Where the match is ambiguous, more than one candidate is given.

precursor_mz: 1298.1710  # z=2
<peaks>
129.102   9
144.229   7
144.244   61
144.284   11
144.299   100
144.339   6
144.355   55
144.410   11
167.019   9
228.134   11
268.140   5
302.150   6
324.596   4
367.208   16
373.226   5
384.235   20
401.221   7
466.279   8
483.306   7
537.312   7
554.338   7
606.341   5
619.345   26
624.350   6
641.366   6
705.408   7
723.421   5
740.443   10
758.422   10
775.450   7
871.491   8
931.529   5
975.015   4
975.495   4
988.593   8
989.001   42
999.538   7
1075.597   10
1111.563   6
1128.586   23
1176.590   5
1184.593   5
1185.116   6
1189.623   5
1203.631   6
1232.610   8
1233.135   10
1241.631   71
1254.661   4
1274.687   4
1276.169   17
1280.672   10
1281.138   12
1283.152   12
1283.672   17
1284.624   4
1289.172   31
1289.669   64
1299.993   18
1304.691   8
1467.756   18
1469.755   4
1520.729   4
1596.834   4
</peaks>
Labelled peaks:
619.345 → y(6)
775.450 → y(7) +R
931.529 → y(9) +GV
1075.597 → y(11) +SG
1203.631 → y(12) +Q
1304.691 → y(13) +T
1467.756 → y(14) +Y
1184.593 → y(22) 2+
228.134 → b(2) +VQ
384.235 → b(3) +R
483.306 → b(4) +V
554.338 → b(5) +A
641.366 → b(6) +S
740.443 → b(7) +V
871.491 → b(8) +M
999.538 → b(9) +Q
1128.586 → b(10) +E
1520.729 → b(13) +YTQ
989.001 → b(18) 2+
1232.610 → b(23) 2+
758.422 → y(7)-NH3
367.208 → b(3)-NH3
466.279 → b(4)-NH3
537.312 → b(5)-NH3
624.350 → b(6)-NH3
723.421 → b(7)-NH3
1111.563 → b(10)-NH3
1289.172 → precursor-H2O 2+
1289.669 → precursor-NH3 2+
302.150 → internal-PFG
401.221 → internal-PFGV
Candidate: VQRVASVMQEYTQSGGVRPFGVSL
Match confidence: high, 99%
Mods: none | Theoretical neutral mass: 2594.3275 Da | Precursor error: -0.0 ppm | Explained intensity: 44% | Bond coverage: 16 of 23 | From protein: Proteasome subunit alpha type-2 (PSMA2, P25787) | Organism: Homo sapiens | Neutral mass: 2594.327 Da | Order not fixed by the main ion series: V1-Q2, S14-G15, G16-V17, P19-S23

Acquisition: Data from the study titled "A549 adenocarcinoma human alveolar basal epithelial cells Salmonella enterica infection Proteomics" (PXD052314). Organisms in this study: Escherichia coli and Homo sapiens. Sample conditions: strain: A549; material: cells. The analysis was done without digesting the sample with a protease. These are HCD spectra acquired on Orbitrap Exploris 480.